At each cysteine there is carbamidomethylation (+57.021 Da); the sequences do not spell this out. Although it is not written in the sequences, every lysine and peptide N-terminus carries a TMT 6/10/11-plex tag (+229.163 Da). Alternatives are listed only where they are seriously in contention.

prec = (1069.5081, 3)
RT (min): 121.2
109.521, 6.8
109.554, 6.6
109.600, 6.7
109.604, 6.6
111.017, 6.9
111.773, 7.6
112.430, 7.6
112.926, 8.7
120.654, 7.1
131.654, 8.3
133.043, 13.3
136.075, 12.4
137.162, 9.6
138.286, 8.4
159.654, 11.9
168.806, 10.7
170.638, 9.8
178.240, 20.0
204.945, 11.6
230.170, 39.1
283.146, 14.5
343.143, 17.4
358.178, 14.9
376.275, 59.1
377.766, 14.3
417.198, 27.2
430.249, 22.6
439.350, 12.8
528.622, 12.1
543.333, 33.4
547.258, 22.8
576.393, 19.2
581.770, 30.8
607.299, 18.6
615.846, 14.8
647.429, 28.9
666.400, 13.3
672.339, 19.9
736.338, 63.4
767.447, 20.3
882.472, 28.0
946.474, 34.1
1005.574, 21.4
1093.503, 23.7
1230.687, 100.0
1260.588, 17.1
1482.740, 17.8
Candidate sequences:
* M(+15.99)TEEPLM(+15.99)CAYCVTEPGAGSDVASIK, probability 90%
PTMs: oxidation on M1 and oxidation on M7
Elemental formula: C129[13C]8H222N30[15N]2O47S4
Monoisotopic mass: 3205.5057 Da
Intensity explained: 54%
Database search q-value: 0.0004
Source protein: Medium-chain specific acyl-CoA dehydrogenase, mitochondrial (ALDH1A3, A0ABI7Y1A1)
Protein positions: 209-233
Protein's organism: Felis catus
Neutral mass: 3205.502 Da
Residues the ladder does not order: M1-E3, P5-L6, C8-E14, P15-A17, G18-V21, S23-I24
Peak identities:
109.521, 6.8 <none>
109.554, 6.6 <none>
109.600, 6.7 <none>
109.604, 6.6 <none>
111.017, 6.9 <none>
111.773, 7.6 <none>
112.430, 7.6 <none>
112.926, 8.7 <none>
120.654, 7.1 <none>
131.654, 8.3 <none>
133.043, 13.3 <imm C(cam)>
136.075, 12.4 <imm Y>
137.162, 9.6 <none>
138.286, 8.4 <none>
159.654, 11.9 <none>
168.806, 10.7 <none>
170.638, 9.8 <none>
178.240, 20.0 <none>
204.945, 11.6 <none>
230.170, 39.1 <tag ion>
283.146, 14.5 <none>
343.143, 17.4 <none>
358.178, 14.9 <PLM(+15.99) internal>
376.275, 59.1 <y1>
377.766, 14.3 <none>
417.198, 27.2 <none>
430.249, 22.6 <none>
439.350, 12.8 <none>
528.622, 12.1 <none>
543.333, 33.4 <none>
547.258, 22.8 <none>
576.393, 19.2 <y3>
581.770, 30.8 <none>
607.299, 18.6 <b3>
615.846, 14.8 <y11^2>
647.429, 28.9 <y4>
666.400, 13.3 <none>
672.339, 19.9 <b4-64>
736.338, 63.4 <b4>
767.447, 20.3 <none>
882.472, 28.0 <b6-64>
946.474, 34.1 <b6>
1005.574, 21.4 <y8>
1093.503, 23.7 <b7>
1230.687, 100.0 <y11>
1260.588, 17.1 <none>
1482.740, 17.8 <none>

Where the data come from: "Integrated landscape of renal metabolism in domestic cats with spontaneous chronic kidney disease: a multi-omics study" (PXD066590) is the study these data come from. The analysed material came from Felis catus. Sample conditions: material: kidney cortex. The protease here was trypsin. Note that the instrument was Orbitrap Fusion Lumos.